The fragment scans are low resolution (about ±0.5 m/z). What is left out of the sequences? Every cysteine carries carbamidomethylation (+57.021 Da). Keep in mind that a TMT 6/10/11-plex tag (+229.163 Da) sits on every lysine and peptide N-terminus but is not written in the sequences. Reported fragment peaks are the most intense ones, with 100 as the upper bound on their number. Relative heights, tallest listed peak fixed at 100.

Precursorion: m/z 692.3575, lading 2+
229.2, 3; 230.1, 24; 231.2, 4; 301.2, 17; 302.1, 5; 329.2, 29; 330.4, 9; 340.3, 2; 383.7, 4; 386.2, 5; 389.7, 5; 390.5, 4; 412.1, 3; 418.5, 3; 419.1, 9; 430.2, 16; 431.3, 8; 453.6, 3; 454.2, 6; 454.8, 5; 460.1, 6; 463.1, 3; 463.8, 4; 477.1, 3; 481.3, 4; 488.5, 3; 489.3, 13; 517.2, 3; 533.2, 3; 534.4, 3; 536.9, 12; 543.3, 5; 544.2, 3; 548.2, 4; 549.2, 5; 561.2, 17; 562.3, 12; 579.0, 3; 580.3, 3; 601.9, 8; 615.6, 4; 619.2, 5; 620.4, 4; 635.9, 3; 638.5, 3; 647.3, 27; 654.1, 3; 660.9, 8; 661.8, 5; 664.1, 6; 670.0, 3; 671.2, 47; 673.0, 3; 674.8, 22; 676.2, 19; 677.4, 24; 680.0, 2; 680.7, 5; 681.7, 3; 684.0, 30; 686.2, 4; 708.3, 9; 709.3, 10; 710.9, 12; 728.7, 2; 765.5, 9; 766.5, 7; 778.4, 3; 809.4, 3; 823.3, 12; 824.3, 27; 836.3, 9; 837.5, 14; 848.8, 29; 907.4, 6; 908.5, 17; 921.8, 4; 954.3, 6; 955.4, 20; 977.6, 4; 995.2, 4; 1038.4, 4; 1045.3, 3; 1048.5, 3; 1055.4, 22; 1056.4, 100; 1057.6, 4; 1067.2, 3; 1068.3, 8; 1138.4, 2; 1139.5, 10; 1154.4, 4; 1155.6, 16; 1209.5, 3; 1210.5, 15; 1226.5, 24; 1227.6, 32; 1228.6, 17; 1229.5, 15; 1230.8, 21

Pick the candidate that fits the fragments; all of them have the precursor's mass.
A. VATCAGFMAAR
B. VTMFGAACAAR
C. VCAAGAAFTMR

VTMFGAACAAR, option B. Compare the matched b and y ions: 6 for A, 18 for B and 6 for C.

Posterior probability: 99%
Marked peaks:
  301.2 a(1)
  329.2 b(1)
  430.2 b(2)
  460.1 y(4)-NH3
  477.1 y(4)
  533.2 a(3)
  543.3 b(3)-H2O
  548.2 y(5)
  561.2 b(3)
  619.2 y(6)
  676.2 y(7)
  708.3 b(4)
  765.5 b(5)
  823.3 y(8)
  836.3 b(6)
  907.4 b(7)
  954.3 y(9)
  1038.4 y(10)-NH3
  1055.4 y(10)
  1138.4 b(9)
  1209.5 b(10)